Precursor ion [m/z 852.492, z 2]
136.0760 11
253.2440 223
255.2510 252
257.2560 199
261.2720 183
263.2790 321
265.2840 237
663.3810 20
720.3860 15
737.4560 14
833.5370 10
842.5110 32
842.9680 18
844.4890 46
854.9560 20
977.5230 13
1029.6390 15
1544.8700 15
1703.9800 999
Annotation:
prec 1703.9800
b6 977.5230
Y immonium 136.0760
Likeliest peptide: [+304.2071]-QETTVNYLK[+304.2071]
How sure: 0.60

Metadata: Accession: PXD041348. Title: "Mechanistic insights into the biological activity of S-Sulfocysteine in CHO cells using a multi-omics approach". The sample was taken from Cricetulus griseus. The sample: run type: fraction series; strain: CHO-K1 GS; material: cells; extract: tryptic peptides, high pH reversed-phase fraction; fraction: fraction 3. Proteins were cut into peptides with trypsin. MS used: timsTOF Pro.